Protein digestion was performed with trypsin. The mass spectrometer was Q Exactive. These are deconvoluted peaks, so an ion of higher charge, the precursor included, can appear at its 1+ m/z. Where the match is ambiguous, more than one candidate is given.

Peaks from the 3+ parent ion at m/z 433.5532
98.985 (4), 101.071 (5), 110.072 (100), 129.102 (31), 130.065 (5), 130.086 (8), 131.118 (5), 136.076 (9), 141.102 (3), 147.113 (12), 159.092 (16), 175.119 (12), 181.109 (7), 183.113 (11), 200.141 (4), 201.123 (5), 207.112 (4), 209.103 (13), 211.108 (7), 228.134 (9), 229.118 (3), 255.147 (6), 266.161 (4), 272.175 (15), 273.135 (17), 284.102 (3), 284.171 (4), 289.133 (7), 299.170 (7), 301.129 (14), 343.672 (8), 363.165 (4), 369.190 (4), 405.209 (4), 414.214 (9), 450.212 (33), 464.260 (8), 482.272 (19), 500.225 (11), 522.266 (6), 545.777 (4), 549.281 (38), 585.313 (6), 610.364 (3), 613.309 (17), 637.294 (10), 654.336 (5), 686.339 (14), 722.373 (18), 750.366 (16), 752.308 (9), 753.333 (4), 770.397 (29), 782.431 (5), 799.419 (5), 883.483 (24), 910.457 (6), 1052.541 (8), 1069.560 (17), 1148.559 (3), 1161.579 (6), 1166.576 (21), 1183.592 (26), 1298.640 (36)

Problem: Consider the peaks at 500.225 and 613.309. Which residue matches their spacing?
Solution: The observed gap, 113.084, agrees with the residue mass of leucine or isoleucine (L/I), 113.084.

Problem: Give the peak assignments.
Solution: 175.119 [y1 +R], 450.212 [y4 +GSM], 549.281 [y5 +V], 686.339 [y6 +H], 343.672 [y6++], 799.419 [y7 +L], 545.777 [y9++ +YQ], 1161.579 [y10 +A], 209.103 [b2 +HA], 500.225 [b4 +YQ], 613.309 [b5 +L], 750.366 [b6 +H], 289.133 [y2-NH3], 910.457 [y8-NH3], 181.109 [a2], 585.313 [a5], 722.373 [a6], 1298.640 [prec], 363.165 [AYQ internal], 101.071 [Imm-Q], 110.072 [Imm-H], 136.076 [Imm-Y]

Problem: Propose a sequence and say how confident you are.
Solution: HAYQLHVGSMR
Estimated confidence: confident, 99%